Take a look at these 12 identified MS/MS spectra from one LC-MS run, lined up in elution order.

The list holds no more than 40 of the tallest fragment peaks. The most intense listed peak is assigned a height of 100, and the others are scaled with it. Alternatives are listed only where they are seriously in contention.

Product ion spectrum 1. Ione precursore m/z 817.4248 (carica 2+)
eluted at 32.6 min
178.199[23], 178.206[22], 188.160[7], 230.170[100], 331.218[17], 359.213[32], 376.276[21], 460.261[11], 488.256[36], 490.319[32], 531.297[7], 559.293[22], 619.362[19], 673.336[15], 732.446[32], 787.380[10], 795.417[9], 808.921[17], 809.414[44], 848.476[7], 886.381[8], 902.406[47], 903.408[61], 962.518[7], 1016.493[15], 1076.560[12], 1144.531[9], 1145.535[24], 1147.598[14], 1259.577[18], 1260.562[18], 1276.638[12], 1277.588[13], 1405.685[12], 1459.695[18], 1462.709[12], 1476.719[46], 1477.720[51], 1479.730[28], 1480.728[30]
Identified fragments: 230.170 [intact tag]; 331.218 [a1]; 359.213 [b1]; 376.276 [y1]; 460.261 [a2]; 488.256 [b2]; 490.319 [y2]; 531.297 [a3]; 559.293 [b3]; 619.362 [y3]; 673.336 [b4]; 732.446 [y4]; 787.380 [b5]; 902.406 [b6]; 1144.531 [b8]
Best match: [+229.1629]-EEANNDLENK[+229.1629] [99%]
PTMs: a TMT 6/10/11-plex tag on the N-terminus and a TMT 6/10/11-plex tag on K10 | Elemental formula: C62[13C]8H114N16[15N]2O26 | Bonds covered: 9 of 9 | Source protein: Keratin, type I cytoskeletal 9 (KRT9, P35527) | Observed mass: 1632.835 Da

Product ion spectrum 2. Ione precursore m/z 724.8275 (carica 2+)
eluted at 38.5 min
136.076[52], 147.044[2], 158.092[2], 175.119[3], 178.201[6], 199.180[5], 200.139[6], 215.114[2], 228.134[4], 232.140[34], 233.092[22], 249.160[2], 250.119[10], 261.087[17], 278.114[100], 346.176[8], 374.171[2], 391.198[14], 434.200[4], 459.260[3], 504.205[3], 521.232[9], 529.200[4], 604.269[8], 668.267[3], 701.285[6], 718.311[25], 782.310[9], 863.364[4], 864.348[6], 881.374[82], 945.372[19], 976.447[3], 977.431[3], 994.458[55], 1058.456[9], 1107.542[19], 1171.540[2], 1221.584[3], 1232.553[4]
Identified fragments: 136.076 [Imm-Y]; 158.092 [y1-NH3]; 175.119 [y1]; 200.139 [int NI-CO]; 215.114 [y2-NH3]; 228.134 [int NI]; 232.140 [y2]; 250.119 [a2]; 261.087 [b2-NH3]; 278.114 [b2]; 374.171 [b3-NH3]; 391.198 [b3]; 434.200 [y4]; 504.205 [y5-NH3]; 521.232 [y5]; 604.269 [y6-CH4SO]; 668.267 [y6]; 718.311 [y7-CH4SO]; 782.310 [y7]; 881.374 [y8-CH4SO]; 945.372 [y8]; 994.458 [y9-CH4SO]; 1058.456 [y9]; 1107.542 [y10-CH4SO]; 1171.540 [y10]; 1221.584 [y11-CH4SO]
Best match: YNIIYNM[+15.9949]SSDGR [99%]
PTMs: oxidation on M7 | Elemental formula: C61H93N17O22S | Bonds covered: 9 of 11 | Source protein: Cytochrome P450 4A14 (Cyp4a14, O35728) | Observed mass: 1447.640 Da

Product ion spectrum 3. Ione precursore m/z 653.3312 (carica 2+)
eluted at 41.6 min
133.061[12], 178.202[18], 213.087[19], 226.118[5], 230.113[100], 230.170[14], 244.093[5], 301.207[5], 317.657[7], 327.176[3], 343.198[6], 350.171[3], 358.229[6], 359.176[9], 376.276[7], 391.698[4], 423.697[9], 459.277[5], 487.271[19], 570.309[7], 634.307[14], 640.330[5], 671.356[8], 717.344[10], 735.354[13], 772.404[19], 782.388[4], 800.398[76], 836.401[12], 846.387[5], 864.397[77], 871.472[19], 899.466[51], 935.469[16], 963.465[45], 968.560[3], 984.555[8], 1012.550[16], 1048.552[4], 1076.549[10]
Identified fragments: 133.061 [y1]; 213.087 [y2-NH3]; 230.113 [y2]; 230.170 [intact tag]; 301.207 [b1]; 343.198 [y3]; 358.229 [b2]; 459.277 [a3]; 487.271 [b3]; 570.309 [b4-CH4SO]; 634.307 [b4]; 671.356 [b5-CH4SO]; 717.344 [b5-H2O]; 735.354 [b5]; 800.398 [b6-CH4SO]; 836.401 [a6]; 846.387 [b6-H2O]; 864.397 [b6]; 899.466 [b7-CH4SO]; 935.469 [a7]; 963.465 [b7]; 1012.550 [b8-CH4SO]; 1048.552 [a8]; 1076.549 [b8]
Best match: [+229.1629]-AGEM[+15.9949]TEVLPN [99%]
PTMs: a TMT 6/10/11-plex tag on the N-terminus and oxidation on M4 | Elemental formula: C52[13C]4H93N12[15N]O20S | Bonds covered: 9 of 9 | Source protein: SEC14-like protein 2 (Sec14l2, Q99J08) | Observed mass: 1304.648 Da

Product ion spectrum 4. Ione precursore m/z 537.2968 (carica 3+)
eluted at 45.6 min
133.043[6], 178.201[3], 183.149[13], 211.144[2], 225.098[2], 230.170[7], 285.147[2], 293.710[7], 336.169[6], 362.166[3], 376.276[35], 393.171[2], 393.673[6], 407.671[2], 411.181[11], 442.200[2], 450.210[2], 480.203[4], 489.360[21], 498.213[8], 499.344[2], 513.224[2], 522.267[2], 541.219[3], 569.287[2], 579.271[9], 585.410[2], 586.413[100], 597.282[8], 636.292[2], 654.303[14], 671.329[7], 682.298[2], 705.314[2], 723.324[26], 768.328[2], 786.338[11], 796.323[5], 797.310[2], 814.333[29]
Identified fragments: 133.043 [a1]; 183.149 [int PL-CO]; 211.144 [int PL]; 225.098 [int HS]; 230.170 [intact tag]; 293.710 [y3++]; 376.276 [y1]; 393.171 [b3-H2O]; 407.671 [b7++]; 411.181 [b3]; 480.203 [b4-H2O]; 489.360 [y2]; 498.213 [b4]; 569.287 [a5]; 579.271 [b5-H2O]; 586.413 [y3]; 597.282 [b5]; 636.292 [b6-H2O]; 654.303 [b6]; 786.338 [a7]; 796.323 [b7-H2O]; 814.333 [b7]
Best match: C[+57.0215]LHSVGC[+57.0215]PLPLK[+229.1629] [99%]
PTMs: carbamidomethylation on C1, carbamidomethylation on C7 and a TMT 6/10/11-plex tag on K12 | Elemental formula: C68[13C]4H121N18[15N]O18S2 | Bonds covered: 8 of 11 | Source protein: Phosphoenolpyruvate carboxykinase, cytosolic [GTP] (Pck1, Q9Z2V4) | Observed mass: 1608.869 Da

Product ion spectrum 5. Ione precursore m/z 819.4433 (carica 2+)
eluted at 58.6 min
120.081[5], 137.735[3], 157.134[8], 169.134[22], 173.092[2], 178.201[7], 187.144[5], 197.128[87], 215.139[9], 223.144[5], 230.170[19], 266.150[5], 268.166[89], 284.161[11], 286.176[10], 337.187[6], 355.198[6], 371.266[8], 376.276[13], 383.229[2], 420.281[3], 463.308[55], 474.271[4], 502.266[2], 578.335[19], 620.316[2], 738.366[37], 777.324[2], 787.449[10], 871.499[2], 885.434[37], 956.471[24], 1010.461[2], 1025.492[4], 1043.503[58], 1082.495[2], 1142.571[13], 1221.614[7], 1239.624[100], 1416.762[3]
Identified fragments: 120.081 [Imm-F]; 173.092 [int TA]; 187.144 [a2]; 197.128 [b2-H2O]; 215.139 [b2]; 230.170 [intact tag]; 266.150 [int PVS-H2O]; 268.166 [b3-H2O]; 284.161 [int PVS]; 286.176 [b3]; 355.198 [int PVSA]; 376.276 [y1]; 383.229 [int TAIP]; 463.308 [y2]; 502.266 [int PVSAF]; 578.335 [y3]; 620.316 [y9++]; 738.366 [y4]; 885.434 [y5]; 956.471 [y6]; 1025.492 [y7-H2O]; 1043.503 [y7]; 1142.571 [y8]; 1221.614 [y9-H2O]; 1239.624 [y9]
Best match: LTAIPVSAFC[+57.0215]DSK[+229.1629] [99%]
PTMs: carbamidomethylation on C10 and a TMT 6/10/11-plex tag on K13 | Elemental formula: C70[13C]4H121N16[15N]O22S | Bonds covered: 11 of 12 | Source protein: Kynurenine--oxoglutarate transaminase 3 (Kyat3, Q71RI9) | Observed mass: 1636.872 Da

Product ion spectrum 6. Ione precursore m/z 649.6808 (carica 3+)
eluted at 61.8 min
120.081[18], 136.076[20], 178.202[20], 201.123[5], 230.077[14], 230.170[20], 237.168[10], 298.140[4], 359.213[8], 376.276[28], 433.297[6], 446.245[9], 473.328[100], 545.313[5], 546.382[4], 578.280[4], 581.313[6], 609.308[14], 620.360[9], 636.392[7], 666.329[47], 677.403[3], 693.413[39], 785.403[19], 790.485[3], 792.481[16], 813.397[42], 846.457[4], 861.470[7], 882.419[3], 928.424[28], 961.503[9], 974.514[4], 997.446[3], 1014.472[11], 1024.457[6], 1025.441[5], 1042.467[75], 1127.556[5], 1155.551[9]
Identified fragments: 120.081 [Imm-F]; 136.076 [Imm-Y]; 230.077 [int N[+0.9840]N]; 230.170 [intact tag]; 237.168 [y2++]; 359.213 [b1]; 376.276 [y1]; 446.245 [b2]; 473.328 [y2]; 581.313 [a3]; 609.308 [b3]; 636.392 [y3]; 666.329 [b4]; 693.413 [y4]; 785.403 [a5]; 792.481 [y5]; 813.397 [b5]; 928.424 [b6]; 1014.472 [a7]; 1024.457 [b7-H2O]; 1025.441 [b7-NH3]; 1042.467 [b7]; 1127.556 [a8]; 1155.551 [b8]
Best match: [+229.1629]-ESYGFN[+0.9840]NIVGYPK[+229.1629] [95%]; or [+229.1629]-ESYGFNN[+0.9840]IVGYPK[+229.1629] [5%]
Too few site-determining ions to place the modification firmly.
PTMs: a TMT 6/10/11-plex tag on the N-terminus, deamidation on N6 and a TMT 6/10/11-plex tag on K13 | Elemental formula: C85[13C]8H137N17[15N]2O26 | Bonds covered: 12 of 12 | Source protein: Dimethylglycine dehydrogenase, mitochondrial (Dmgdh, Q9DBT9) | Observed mass: 1946.021 Da

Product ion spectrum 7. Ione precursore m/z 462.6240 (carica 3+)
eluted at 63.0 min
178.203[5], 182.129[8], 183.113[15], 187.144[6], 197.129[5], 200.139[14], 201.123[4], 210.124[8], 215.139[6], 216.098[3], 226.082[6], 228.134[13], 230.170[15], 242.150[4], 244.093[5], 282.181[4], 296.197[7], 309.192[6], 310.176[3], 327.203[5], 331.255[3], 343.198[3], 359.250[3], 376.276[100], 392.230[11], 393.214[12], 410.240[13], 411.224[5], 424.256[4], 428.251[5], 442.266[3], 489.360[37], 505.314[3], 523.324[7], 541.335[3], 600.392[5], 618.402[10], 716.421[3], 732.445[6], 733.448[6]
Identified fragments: 183.113 [int VT-H2O]; 187.144 [int TL-CO]; 197.129 [int TL-H2O]; 200.139 [a2]; 201.123 [int VT]; 210.124 [b2-H2O]; 215.139 [int TL]; 216.098 [int NE-CO]; 226.082 [int NE-H2O]; 228.134 [b2]; 230.170 [intact tag]; 244.093 [int NE]; 309.192 [b3-H2O]; 310.176 [b3-NH3]; 327.203 [b3]; 359.250 [y1-NH3]; 376.276 [y1]; 410.240 [b4-H2O]; 411.224 [b4-NH3]; 428.251 [b4]; 442.266 [int TLLN]; 489.360 [y2]; 523.324 [b5-H2O]; 541.335 [b5]; 600.392 [y3-H2O]; 618.402 [y3]; 732.445 [y4]
Best match: QVVTLLNELK[+229.1629] [99%]
PTMs: a TMT 6/10/11-plex tag on K10 | Elemental formula: C60[13C]4H113N14[15N]O18 | Bonds covered: 8 of 9 | Observed mass: 1384.850 Da

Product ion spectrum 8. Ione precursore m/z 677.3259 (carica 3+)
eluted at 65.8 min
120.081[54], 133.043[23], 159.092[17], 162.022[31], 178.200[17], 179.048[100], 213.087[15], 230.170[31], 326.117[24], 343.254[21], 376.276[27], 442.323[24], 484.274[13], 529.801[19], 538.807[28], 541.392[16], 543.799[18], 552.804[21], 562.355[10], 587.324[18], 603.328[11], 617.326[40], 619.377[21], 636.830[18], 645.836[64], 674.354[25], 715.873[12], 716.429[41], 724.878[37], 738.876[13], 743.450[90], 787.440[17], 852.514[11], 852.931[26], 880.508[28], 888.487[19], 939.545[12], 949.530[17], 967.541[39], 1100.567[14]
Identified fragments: 120.081 [Imm-F]; 133.043 [Imm-C(cam)]; 159.092 [Imm-W]; 179.048 [y1]; 230.170 [intact tag]; 326.117 [y2]; 343.254 [b1]; 442.323 [b2]; 484.274 [b7++]; 541.392 [b3]; 543.799 [b8-H2O++]; 552.804 [b8++]; 617.326 [b9++]; 636.830 [b10-H2O++]; 645.836 [b10++]; 738.876 [b11++]; 743.450 [b5]; 852.514 [a6]; 852.931 [b13++]; 880.508 [b6]; 939.545 [a7]; 949.530 [b7-H2O]; 967.541 [b7]
Best match: [+229.1629]-LVVSDHSHEGWLDFC[+57.0215] [99%]
PTMs: a TMT 6/10/11-plex tag on the N-terminus and carbamidomethylation on C15 | Elemental formula: C88[13C]4H133N22[15N]O27S | Bonds covered: 12 of 14 | Source protein: Acyl-coenzyme A synthetase ACSM1, mitochondrial (Acsm1, Q91VA0) | Observed mass: 2028.956 Da

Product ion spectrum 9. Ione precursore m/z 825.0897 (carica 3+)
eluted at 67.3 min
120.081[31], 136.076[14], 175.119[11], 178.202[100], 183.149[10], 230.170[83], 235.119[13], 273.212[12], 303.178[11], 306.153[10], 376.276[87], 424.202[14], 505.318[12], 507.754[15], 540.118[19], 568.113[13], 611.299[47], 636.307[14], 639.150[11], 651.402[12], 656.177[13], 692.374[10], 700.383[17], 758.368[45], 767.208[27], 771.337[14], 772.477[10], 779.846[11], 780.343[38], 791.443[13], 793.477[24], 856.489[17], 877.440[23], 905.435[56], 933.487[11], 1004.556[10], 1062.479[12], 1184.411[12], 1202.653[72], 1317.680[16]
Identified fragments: 120.081 [Imm-F]; 175.119 [y1]; 230.170 [intact tag]; 303.178 [y2]; 306.153 [b3++]; 611.299 [b3]; 692.374 [y5]; 758.368 [b4]; 791.443 [y6]; 877.440 [a5]; 905.435 [b5]; 1004.556 [y8]; 1202.653 [y10]; 1317.680 [y11]
Best match: [+229.1629]-EHDFFHLDPTNVVLFEQR picked at isotope +1 [99%]
PTMs: a TMT 6/10/11-plex tag on the N-terminus | Elemental formula: C111[13C]4H167N28[15N]O32 | Bonds covered: 10 of 17 | Source protein: UDP-N-acetylhexosamine pyrophosphorylase-like protein 1 (Uap1l1, Q3TW96) | Observed mass: 2472.247 Da (M+1 peak)

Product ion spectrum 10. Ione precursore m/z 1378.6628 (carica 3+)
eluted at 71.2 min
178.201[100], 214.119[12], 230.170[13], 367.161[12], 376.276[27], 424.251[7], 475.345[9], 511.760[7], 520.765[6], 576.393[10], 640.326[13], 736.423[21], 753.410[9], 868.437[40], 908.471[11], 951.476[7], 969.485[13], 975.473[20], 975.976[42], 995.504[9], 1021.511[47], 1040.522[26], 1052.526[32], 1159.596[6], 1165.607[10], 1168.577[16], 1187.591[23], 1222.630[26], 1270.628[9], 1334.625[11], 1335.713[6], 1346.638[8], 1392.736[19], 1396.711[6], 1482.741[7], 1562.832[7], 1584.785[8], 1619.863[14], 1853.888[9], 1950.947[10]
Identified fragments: 230.170 [intact tag]; 376.276 [y1]; 424.251 [b2]; 475.345 [y2]; 511.760 [b8-H2O++]; 520.765 [b8++]; 576.393 [y3]; 640.326 [b4]; 736.423 [y4]; 753.410 [b5]; 868.437 [b6]; 908.471 [y6]; 951.476 [b7-H2O]; 969.485 [b7]; 995.504 [y7]; 1040.522 [b8]; 1052.526 [y8]; 1159.596 [a9]; 1165.607 [y9]; 1187.591 [b9]; 1222.630 [y10]; 1270.628 [b10-CH4SO]; 1334.625 [b10]; 1335.713 [y11]; 1392.736 [y12]; 1562.832 [y14]; 1619.863 [y15]
Best match: [+229.1629]-GHSELDTAFM[+15.9949]YC[+57.0215]DGQSENILGGLGLGLGSGDC[+57.0215]TVK[+229.1629] picked at isotope +1 [98%]
PTMs: a TMT 6/10/11-plex tag on the N-terminus, oxidation on M10, carbamidomethylation on C12, carbamidomethylation on C32 and a TMT 6/10/11-plex tag on K35 | Elemental formula: C169[13C]8H280N44[15N]2O61S3 | Bonds covered: 21 of 34 | Source protein: Aflatoxin B1 aldehyde reductase member 2 (Akr7a2, Q8CG76) | Observed mass: 4132.967 Da (M+1 peak)

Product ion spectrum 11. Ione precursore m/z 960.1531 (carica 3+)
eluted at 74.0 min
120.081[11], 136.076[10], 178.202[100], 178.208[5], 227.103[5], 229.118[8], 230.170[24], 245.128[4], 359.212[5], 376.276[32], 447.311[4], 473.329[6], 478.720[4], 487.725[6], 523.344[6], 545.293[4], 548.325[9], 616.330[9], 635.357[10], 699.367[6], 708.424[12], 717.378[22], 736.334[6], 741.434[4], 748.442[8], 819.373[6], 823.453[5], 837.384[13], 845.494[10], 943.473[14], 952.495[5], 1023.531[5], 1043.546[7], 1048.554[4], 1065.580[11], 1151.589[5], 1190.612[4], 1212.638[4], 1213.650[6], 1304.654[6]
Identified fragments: 120.081 [Imm-F]; 230.170 [intact tag]; 359.212 [b1]; 376.276 [y1]; 523.344 [y2]; 545.293 [b2]; 616.330 [b3]; 699.367 [b4-H2O]; 708.424 [y4]; 717.378 [b4]; 823.453 [y5]; 943.473 [b6]; 952.495 [y6]; 1048.554 [y7-NH3]; 1065.580 [y7]; 1212.638 [y8]; 1213.650 [y8 isotope]
Best match: [+229.1629]-EWATPEVFNPEHFLEN[+0.9840]GQFK[+229.1629] [99%]
PTMs: a TMT 6/10/11-plex tag on the N-terminus, deamidation on N16 and a TMT 6/10/11-plex tag on K20 | Elemental formula: C129[13C]8H194N28[15N]2O38 | Bonds covered: 12 of 19 | Source protein: Cytochrome P450 2J5 (Cyp2j5, O54749) | Observed mass: 2877.437 Da

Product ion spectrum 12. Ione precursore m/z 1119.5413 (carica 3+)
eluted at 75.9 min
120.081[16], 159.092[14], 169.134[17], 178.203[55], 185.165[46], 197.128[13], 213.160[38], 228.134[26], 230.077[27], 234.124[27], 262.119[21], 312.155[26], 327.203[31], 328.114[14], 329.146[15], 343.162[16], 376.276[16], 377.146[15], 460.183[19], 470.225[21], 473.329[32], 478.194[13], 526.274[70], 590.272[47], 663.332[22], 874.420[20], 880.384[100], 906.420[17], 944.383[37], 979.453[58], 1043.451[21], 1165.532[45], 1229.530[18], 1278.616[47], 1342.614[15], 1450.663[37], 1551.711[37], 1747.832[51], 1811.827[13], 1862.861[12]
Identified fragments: 120.081 [Imm-F]; 159.092 [Imm-W]; 185.165 [a2]; 213.160 [b2]; 312.155 [int VDP]; 327.203 [b3]; 329.146 [int VDN]; 343.162 [int DNI]; 377.146 [int NFD]; 470.225 [int PVTGD]; 478.194 [int NFDT]; 526.274 [y5-CH4SO]; 590.272 [y5]; 663.332 [y6-CH4SO]; 874.420 [y16-CH4SO++]; 880.384 [y8-CH4SO]; 906.420 [y16++]; 944.383 [y8]; 979.453 [y9-CH4SO]; 1043.451 [y9]; 1165.532 [y10-CH4SO]; 1229.530 [y10]; 1278.616 [y11-CH4SO]; 1342.614 [y11]; 1450.663 [y13-CH4SO]; 1551.711 [y14-CH4SO]; 1747.832 [y16-CH4SO]; 1811.827 [y16]; 1862.861 [y17-CH4SO]
Best match: VLNFDTLVDNISVDPVTGDLWVGC[+57.0215]HPNGM[+15.9949]R [85%]; or something else [15%]
PTMs: carbamidomethylation on C24 and oxidation on M29 | Elemental formula: C146H226N40O47S2 | Bonds covered: 8 of 29 | Source protein: Serum paraoxonase/arylesterase 1 (Pon1, P52430) | Observed mass: 3355.602 Da

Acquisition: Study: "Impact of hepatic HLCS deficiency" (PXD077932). Sample species: Mus musculus. Sample details: run type: fraction series; material: liver; genotype: Hlcs floxed; time: 24 h fasted; tmt mix: eGFP-injected control and iCre-injected Hlcs liver knockout; fraction: 3. Proteolytic enzyme: trypsin. Spectra were acquired by HCD fragmentation; the instrument was Orbitrap Fusion Lumos.